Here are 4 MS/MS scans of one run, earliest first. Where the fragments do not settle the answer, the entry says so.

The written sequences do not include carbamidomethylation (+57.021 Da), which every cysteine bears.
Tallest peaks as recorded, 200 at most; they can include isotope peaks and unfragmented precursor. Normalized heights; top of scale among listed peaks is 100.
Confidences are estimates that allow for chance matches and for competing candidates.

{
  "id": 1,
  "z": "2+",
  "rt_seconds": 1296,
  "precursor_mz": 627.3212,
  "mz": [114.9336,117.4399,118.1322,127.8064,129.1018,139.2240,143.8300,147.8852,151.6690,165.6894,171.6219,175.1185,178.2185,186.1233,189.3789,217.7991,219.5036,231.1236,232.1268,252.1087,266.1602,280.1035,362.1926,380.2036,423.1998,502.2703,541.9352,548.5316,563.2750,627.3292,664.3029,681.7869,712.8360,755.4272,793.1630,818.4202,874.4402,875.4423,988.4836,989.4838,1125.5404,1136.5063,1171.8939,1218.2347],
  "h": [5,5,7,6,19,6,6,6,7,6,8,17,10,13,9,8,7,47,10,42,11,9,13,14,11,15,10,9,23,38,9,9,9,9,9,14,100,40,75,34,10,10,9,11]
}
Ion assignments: 175.12 is y1; 664.30 is y5; 874.44 is y7; 988.48 is y8; 1125.54 is y9; 563.28 is y9^2; 266.16 is b2; 380.20 is b3; 362.19 is b3-18; 252.11 is internal HN; 875.44 is y7 iso1; 989.48 is y8 iso1
Best match: KHNPIEGTW[+15.9949]R
Posterior probability: 0.70

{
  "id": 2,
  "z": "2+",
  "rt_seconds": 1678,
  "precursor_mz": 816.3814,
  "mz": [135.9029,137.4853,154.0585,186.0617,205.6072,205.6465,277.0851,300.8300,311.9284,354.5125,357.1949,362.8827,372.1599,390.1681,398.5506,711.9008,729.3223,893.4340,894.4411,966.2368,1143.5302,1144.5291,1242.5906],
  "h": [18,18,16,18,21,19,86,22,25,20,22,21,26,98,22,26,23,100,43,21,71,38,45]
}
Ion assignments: 893.43 is y8; 1143.53 is y10; 1242.59 is y11; 277.09 is b2; 390.17 is b3; 372.16 is b3-18; 894.44 is y8 iso1; 1144.53 is y10 iso1
Best match: M[+15.9949]ELVSYPN[+0.9840]GKGYEK
Posterior probability: 0.60

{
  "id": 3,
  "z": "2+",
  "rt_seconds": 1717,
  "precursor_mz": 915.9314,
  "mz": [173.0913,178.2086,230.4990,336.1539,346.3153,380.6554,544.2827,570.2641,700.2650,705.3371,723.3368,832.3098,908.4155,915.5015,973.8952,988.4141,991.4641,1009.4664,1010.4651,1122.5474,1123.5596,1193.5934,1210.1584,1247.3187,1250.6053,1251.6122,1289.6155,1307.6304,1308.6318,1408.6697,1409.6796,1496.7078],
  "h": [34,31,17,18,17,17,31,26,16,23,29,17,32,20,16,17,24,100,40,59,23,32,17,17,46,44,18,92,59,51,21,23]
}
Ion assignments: 723.34 is y6; 908.42 is y8; 1009.47 is y9; 1122.55 is y10; 1193.59 is y11; 1250.61 is y12; 1307.63 is y13; 1408.67 is y14; 173.09 is b2; 336.15 is b3; 705.34 is y6-18; 991.46 is y9-18; 1289.62 is y13-18; 1010.47 is y9 iso1; 1123.56 is y10 iso1; 1251.61 is y12 iso1; 1308.63 is y13 iso1; 1409.68 is y14 iso1
Best match: TAYSTGGAITNAYTNGP[+15.9949]R
Posterior probability: 0.50

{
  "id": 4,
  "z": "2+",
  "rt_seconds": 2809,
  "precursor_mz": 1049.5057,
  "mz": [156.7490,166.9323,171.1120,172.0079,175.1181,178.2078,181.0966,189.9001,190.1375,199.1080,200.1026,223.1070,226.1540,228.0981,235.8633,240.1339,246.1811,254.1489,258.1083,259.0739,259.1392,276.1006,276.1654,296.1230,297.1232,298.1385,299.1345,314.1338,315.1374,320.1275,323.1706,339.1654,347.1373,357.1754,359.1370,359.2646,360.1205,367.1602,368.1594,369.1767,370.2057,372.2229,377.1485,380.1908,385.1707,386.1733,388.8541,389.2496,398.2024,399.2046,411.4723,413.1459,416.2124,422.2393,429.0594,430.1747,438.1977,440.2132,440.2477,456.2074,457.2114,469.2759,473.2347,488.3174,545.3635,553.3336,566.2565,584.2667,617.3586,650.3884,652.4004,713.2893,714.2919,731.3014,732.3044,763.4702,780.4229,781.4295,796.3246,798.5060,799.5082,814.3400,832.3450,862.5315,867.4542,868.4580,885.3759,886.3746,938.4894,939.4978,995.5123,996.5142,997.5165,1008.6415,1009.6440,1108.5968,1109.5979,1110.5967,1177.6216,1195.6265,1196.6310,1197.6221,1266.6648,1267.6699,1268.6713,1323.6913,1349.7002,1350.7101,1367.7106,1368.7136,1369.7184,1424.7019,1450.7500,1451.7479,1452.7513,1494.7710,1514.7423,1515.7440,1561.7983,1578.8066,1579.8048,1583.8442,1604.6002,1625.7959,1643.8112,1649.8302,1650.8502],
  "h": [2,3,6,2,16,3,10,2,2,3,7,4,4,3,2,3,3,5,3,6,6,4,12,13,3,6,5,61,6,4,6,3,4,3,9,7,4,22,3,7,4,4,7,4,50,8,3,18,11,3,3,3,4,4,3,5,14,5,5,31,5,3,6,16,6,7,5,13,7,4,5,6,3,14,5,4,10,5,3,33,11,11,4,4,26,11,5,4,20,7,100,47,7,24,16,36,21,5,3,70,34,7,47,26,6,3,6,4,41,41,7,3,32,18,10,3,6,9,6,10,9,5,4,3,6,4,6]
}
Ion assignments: 175.12 is y1; 276.17 is y2; 389.25 is y3; 488.32 is y4; 617.36 is y5; 780.42 is y6; 867.45 is y7; 938.49 is y8; 995.51 is y9; 1108.60 is y10; 1195.63 is y11; 1266.66 is y12; 1367.71 is y13; 1514.74 is y14; 199.11 is b2; 314.13 is b3; 385.17 is b4; 456.21 is b5; 584.27 is b6; 731.30 is b7; 832.35 is b8; 259.14 is y2-17; 372.22 is y3-17; 1177.62 is y11-18; 1349.70 is y13-18; 1450.75 is y14-64; 1578.81 is y15-64; 181.10 is b2-18; 296.12 is b3-18; 367.16 is b4-18; 438.20 is b5-18; 566.26 is b6-18; 713.29 is b7-18; 814.34 is b8-18; 885.38 is b9-18; 171.11 is a2; 357.18 is a4; 200.10 is internal AQ; 258.11 is internal DAA; 276.10 is internal QM[+15.9949]; 320.13 is internal M[+15.9949]TA; 347.14 is internal AQM[+15.9949]; 359.14 is internal QM[+15.9949]T-18; 377.15 is internal QM[+15.9949]T; 297.12 is b3-18 iso1; 315.14 is b3 iso1; 386.17 is b4 iso1; 457.21 is b5 iso1; 714.29 is b7-18 iso1; 732.30 is b7 iso1; 781.43 is y6 iso1; 868.46 is y7 iso1; 886.37 is b9-18 iso1; 939.50 is y8 iso1; 996.51 is y9 iso1; 997.52 is y9 iso2; 1109.60 is y10 iso1; 1110.60 is y10 iso2; 1196.63 is y11 iso1; 1267.67 is y12 iso1; 1268.67 is y12 iso2; 1350.71 is y13-18 iso1; 1368.71 is y13 iso1; 1369.72 is y13 iso2; 1451.75 is y14-64 iso1; 1452.75 is y14-64 iso2; 1515.74 is y14 iso1; 1579.80 is y15-64 iso1
Best match: [+42.0106]-VGDAAQM[+15.9949]TASLGASYEVLTR
Posterior probability: 0.75

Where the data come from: Derived from Flavobacterium johnsoniae UW101. Recorded for this sample: strain: UW101; extract: SDS-PAGE gel bands, trypsin digest. For digestion, trypsin was used. Instrument | Orbitrap Fusion Lumos.